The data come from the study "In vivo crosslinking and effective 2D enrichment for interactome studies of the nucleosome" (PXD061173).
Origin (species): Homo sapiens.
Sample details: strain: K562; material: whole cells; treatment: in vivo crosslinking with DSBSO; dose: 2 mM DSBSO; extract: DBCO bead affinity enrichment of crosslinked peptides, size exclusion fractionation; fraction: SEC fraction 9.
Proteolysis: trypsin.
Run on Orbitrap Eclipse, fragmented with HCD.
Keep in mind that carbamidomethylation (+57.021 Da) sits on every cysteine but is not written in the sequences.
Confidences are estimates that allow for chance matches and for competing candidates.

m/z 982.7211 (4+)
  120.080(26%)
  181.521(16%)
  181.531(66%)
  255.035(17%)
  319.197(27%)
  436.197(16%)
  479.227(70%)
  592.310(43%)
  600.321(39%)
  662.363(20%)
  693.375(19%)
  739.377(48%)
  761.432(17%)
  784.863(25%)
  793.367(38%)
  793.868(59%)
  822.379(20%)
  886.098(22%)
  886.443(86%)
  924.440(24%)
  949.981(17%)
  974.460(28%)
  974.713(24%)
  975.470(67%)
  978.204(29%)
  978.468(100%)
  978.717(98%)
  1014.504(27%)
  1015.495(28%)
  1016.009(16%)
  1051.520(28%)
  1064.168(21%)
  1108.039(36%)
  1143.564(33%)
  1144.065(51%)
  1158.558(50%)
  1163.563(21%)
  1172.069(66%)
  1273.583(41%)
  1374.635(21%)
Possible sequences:
1. FEDENFILKHTGPGILSMANAGPNTNGSQFFICTAK with an M+1 precursor	0.85
2. other	0.15
Theoretical neutral mass: 3925.8767 Da
Matched intensity: 44%
Backbone bonds with an ion: 12 of 35
Annotated peaks: y7 886.443; y4 479.227; b22^2 1172.069; b21^2+i 1144.065; y10 1158.558; y6 739.377; y5 592.310; b20^2 1108.039; b21^2 1143.564; b18^2 1015.495; y8 1014.504; y3 319.197; immonium F 120.080; b14-NH3^2 784.863; b22-NH3^2 1163.563; b17^2 949.981